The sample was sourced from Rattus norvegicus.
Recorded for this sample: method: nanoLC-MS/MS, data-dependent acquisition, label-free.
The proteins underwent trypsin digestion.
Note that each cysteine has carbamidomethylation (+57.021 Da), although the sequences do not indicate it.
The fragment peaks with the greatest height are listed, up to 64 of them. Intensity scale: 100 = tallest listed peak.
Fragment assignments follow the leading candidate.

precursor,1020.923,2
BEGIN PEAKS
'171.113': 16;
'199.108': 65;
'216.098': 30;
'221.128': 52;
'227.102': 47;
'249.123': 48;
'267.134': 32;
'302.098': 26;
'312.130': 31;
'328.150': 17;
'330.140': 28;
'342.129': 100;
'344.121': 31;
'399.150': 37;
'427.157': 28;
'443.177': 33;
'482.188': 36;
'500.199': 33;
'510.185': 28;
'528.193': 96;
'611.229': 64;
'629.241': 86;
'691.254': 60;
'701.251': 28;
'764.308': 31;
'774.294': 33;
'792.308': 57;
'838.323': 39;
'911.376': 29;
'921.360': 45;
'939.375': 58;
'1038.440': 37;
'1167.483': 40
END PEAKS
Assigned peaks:
a2: 171.11
b2: 199.11
int. NT: 216.10
int. PE: 227.10
y2-H2O: 249.12
y2: 267.13
int. EDG: 302.10
b3: 328.15
int. GGNT: 330.14
int. PED: 342.13
int. DGGN: 344.12
int. PEDG: 399.15
b4: 443.18
b5-H2O: 482.19
b5: 500.20
int. PEDGE: 528.19
b6-H2O: 611.23
b6: 629.24
int. PEDGEY: 691.25
a7: 764.31
b7-H2O: 774.29
b7: 792.31
a8: 911.38
b8-H2O: 921.36
b8: 939.38
b9: 1038.44
b10: 1167.48
Top candidate: TPEDGEYFVEYDGGNTFT (99%)
Modified residues: none | Chemical formula: C91H121N19O35 | Calculated monoisotopic mass: 2039.8272 Da | Cleavages seen: 10 of 17 | Precursor neutral mass: 2039.831 Da | Cleavage: one end was not made by the enzyme | Stretches of unproven order: T1-P2, Y11-T16, F17-T18